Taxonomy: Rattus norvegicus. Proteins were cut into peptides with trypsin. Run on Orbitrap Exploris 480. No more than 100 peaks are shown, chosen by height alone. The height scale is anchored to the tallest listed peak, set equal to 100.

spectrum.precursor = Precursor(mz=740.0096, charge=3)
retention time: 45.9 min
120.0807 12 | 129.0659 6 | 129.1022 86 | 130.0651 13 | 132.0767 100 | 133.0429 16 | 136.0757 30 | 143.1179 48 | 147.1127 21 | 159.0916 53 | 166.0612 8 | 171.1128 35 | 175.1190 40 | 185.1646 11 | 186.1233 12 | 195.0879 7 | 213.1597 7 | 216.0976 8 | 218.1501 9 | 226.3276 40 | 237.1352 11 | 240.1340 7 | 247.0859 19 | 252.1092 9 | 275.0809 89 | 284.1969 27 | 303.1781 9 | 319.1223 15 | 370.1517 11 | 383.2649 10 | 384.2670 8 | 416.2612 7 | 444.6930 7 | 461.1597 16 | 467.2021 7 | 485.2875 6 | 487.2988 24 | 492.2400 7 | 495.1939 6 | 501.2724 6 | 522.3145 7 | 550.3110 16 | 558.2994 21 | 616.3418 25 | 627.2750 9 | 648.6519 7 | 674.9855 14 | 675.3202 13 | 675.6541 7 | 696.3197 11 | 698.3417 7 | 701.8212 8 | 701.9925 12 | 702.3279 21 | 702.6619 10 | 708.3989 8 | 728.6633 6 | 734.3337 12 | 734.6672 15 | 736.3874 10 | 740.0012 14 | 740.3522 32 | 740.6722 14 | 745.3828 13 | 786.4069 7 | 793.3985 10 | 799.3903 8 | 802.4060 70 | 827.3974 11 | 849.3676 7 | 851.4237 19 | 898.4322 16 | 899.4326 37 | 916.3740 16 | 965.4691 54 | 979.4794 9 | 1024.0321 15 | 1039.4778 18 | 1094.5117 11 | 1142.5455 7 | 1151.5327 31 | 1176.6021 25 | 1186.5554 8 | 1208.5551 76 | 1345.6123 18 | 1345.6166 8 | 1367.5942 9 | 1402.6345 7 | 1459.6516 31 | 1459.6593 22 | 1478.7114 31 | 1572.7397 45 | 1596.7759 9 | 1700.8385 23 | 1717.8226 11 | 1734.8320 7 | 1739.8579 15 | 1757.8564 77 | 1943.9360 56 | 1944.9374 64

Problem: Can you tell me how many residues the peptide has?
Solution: Peptide length = 20 residues.

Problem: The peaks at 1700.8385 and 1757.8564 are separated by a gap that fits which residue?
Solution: Taking the difference yields 57.0179, in agreement with glycine (G), residue mass 57.0215.

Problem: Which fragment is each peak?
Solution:
ion	m/z
b2	275.0809
y17	1757.8564
y11	1208.5551
y7	802.4060
y18 isotope	1944.9374
y18	1943.9360
y8	965.4691
imm. W	159.0916
internal IG-28	143.1179
y15	1572.7397
y1	175.1190
internal IG	171.1128
y10	1151.5327
imm. Y	136.0757
y5	616.3418
y4	487.2988
y16	1700.8385
y14	1459.6593
y19^3+ isotope	702.3279
a2	247.0859
y12	1345.6123
b3	461.1597
imm. C(cam)	133.0429
precursor-17^3+ isotope	734.6672
y17-18	1739.8579
y6	745.3828
internal GK	186.1233
precursor-17^3+	734.3337
y19^3+	701.9925
y9	1094.5117
y19^3+ 2nd isotope	702.6619
internal GGH	252.1092
y2	303.1781
b12^2+	627.2750
y13^2+	701.8212
y13	1402.6345
y3	416.2612
y18^3+	648.6519
internal GH	195.0879
internal WGKI	485.2875

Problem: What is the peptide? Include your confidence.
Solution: NC(+57.02)WGKIGGHGGEYGEEALQR (99%)